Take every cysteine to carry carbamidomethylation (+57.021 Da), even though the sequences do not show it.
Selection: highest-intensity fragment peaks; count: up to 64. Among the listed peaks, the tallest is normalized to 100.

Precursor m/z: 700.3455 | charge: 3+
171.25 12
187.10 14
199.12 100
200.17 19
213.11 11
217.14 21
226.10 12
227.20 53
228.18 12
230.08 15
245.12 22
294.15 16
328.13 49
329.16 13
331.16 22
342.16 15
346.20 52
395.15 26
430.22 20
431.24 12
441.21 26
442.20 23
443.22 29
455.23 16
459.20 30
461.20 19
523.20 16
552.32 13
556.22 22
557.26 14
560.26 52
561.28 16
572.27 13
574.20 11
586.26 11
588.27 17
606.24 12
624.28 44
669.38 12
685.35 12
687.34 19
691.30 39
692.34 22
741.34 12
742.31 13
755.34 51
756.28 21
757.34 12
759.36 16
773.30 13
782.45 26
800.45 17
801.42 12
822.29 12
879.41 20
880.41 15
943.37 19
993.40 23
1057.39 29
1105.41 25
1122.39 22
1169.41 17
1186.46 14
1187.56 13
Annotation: y2 +M[Oxidation]K at 294.15; y3 +T at 395.15; y4 +Q at 523.20; y5 +T at 624.28; y6 +M at 755.34; y8 +GM at 943.37; y9 +N at 1057.39; y10 +E at 1186.46; y17++ at 993.40; b2 +LI at 227.20; b4 +LD at 455.23; b5 +P at 552.32; b7 +FT at 800.45; y5-H2O at 606.24; y10-NH3 at 1169.41; b7-H2O at 782.45; a2 at 199.12; y6 iso1 at 756.28; y10 iso1 at 1187.56
Peptide call: LILDPFTIENGMMTQTM[Oxidation]K 0.99
Molecular formula: C91H151N21O29S3
Error: -0.1 ppm
Share of listed intensity explained: 37%
From protein: AMP-dependent synthetase and ligase (Tery_1829, Q114I9)
Species: Trichodesmium erythraeum
Measured neutral mass: 2098.015 Da
Stretches of unproven order: L3-D4, F6-T7, G11-M12, M17-K18

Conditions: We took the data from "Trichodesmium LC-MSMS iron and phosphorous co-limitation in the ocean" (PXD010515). Organism(s): Trichodesmium erythraeum IMS101. Sample conditions: strain: IMS101. The digestion used trypsin. Mass spectrometer: Orbitrap Fusion. Fragment m/z values are accurate only to about 0.5.